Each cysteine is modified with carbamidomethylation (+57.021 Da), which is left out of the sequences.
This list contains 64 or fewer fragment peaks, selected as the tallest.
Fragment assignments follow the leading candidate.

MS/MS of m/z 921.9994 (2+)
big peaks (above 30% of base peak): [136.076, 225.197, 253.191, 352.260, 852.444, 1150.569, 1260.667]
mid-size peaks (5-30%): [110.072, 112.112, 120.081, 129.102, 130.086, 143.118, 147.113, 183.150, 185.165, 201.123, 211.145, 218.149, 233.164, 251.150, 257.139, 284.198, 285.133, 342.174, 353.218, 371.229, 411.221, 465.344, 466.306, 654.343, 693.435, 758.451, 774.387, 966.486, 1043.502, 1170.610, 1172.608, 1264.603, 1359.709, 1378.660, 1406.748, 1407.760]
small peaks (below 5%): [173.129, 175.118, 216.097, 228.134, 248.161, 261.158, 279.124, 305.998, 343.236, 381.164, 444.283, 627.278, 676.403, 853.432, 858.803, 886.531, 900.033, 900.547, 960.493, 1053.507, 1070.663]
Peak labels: 112.112 a1 | 129.102 y1-H2O | 130.086 y1-NH3 | 136.076 imm. Y | 147.113 y1 | 225.197 a2 | 228.134 internal-IN | 248.161 y2 | 253.191 b2 | 342.174 internal-INN | 352.260 b3 | 411.221 y3 | 465.344 b4 | 654.343 y6 | 676.403 b6-NH3 | 693.435 b6 | 852.444 y8 | 966.486 y9 | 1053.507 y10 | 1150.569 y11 | 1264.603 y12 | 1378.660 y13
Peptide candidates: {"[Delta:H(2)C(2)]-ILVINNPSNPTGSVYTK": 0.85}
Monoisotopic mass: 1841.9887 Da; Intensity explained: 59%; Cleavages seen: 12 of 16; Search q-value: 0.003; From protein: Aminotransferase (aspC, Q18CJ7); Taxon: Clostridioides difficile; Observed mass: 1841.984 Da; Residues the ladder does not order: I1-L2, P10-T11, G12-V14

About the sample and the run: Organism: Clostridioides difficile 630. Spore protein pellets in 8 M urea/100 mM NH4HCO3, sonicated, reduced (TCEP), alkylated (iodoacetamide), digested with Lys-C then trypsin, C18 desalted; nLC-1000 coupled to Q Exactive HF, DDA. Sample details: strain: 630; material: spores; extract: total spore proteins, urea 8 M. The peptides come from proteins digested with trypsin. Acquisition: HCD on Q Exactive HF.